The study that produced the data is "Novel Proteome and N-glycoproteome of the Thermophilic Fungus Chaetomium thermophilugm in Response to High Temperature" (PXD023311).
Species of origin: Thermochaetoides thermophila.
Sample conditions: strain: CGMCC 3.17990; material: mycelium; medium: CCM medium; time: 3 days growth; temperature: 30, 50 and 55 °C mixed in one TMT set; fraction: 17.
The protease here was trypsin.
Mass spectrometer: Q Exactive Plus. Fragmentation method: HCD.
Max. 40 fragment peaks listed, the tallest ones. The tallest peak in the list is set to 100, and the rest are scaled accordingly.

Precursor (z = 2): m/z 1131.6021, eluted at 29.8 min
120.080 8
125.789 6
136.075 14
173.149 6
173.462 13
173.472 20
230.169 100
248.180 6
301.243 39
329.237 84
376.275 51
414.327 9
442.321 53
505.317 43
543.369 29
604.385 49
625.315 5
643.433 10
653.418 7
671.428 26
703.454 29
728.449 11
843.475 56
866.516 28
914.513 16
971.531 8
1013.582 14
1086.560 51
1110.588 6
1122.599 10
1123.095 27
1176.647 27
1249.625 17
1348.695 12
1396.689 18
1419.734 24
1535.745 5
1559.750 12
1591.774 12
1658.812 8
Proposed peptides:
1. [+229.1629]-VITQGDAGDYFYVVEK[+229.1629] (confidence 0.99)
Elemental formula: C99[13C]8H162N20[15N]2O31
Theoretical neutral mass: 2261.1985 Da
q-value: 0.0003
Measured neutral mass: 2261.190 Da
Ions assigned: 376.275: y1; 505.317: y2; 604.385: y3; 703.454: y4; 866.516: y5; 1013.582: y6; 1176.647: y7; 1348.695: y9; 1419.734: y10; 1591.774: y12; 329.237: b1; 442.321: b2; 543.369: b3; 671.428: b4; 728.449: b5; 843.475: b6; 914.513: b7; 971.531: b8; 1086.560: b9; 1249.625: b10; 1396.689: b11; 1559.750: b12; 1658.812: b13; 653.418: b4-H2O; 301.243: a1; 414.327: a2; 643.433: a4; 1122.599: precursor-H2O++; 1123.095: precursor-NH3++; 120.080: imm. F; 136.075: imm. Y; 230.169: cleaved tag